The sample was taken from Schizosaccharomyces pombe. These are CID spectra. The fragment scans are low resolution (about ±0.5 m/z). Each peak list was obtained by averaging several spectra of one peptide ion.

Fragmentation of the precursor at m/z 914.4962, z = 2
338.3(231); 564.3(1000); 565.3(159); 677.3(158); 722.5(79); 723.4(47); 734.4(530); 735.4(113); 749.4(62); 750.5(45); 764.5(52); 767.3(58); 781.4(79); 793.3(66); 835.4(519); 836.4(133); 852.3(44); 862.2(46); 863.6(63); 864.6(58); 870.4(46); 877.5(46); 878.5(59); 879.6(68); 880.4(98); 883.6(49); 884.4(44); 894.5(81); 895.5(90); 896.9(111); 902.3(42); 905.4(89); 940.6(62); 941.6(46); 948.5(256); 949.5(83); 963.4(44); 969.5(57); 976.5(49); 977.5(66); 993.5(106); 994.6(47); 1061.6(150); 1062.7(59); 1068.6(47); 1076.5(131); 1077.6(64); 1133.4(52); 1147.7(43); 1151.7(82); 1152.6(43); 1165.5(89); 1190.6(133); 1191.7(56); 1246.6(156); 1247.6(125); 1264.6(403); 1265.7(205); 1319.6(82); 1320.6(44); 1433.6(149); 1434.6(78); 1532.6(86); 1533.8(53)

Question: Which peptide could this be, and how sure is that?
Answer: VPVVNEELLTGLPEYR
Probability: 0.99
Lower-ranked matches: none in contention

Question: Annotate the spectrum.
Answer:
y2: 338.3
y4: 564.3
y5: 677.3
y6: 734.4
y7: 835.4
y8: 948.5
y9: 1061.6
y10: 1190.6
y11: 1319.6
y12: 1433.6
b7: 767.3
b8: 880.4
b9: 993.5
b11: 1151.7
b12: 1264.6
b7-H2O: 749.4
b9-NH3: 976.5
b10-H2O: 1076.5
b12-H2O: 1246.6
precursor-H2O^2: 905.4
y4 M+1: 565.3
y6 M+1: 735.4
y7 M+1: 836.4
y8 M+1: 949.5
b9 M+1: 994.6
y9 M+1: 1062.7
b11 M+1: 1152.6
y10 M+1: 1191.7
b12 M+1: 1265.7
y11 M+1: 1320.6
y12 M+1: 1434.6

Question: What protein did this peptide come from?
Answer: Protein urg3 (urg3, Q9US42), residues 285 to 300.

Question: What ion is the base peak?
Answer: mz=564.3; ion=y4; description=the last 4 residues (PEYR), charge 1+

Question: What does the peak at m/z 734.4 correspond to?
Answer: m/z 734.4, ion y6, the last 6 residues (GLPEYR), charge 1+.

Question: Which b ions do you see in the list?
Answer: b7, b8, b9, b11 and b12.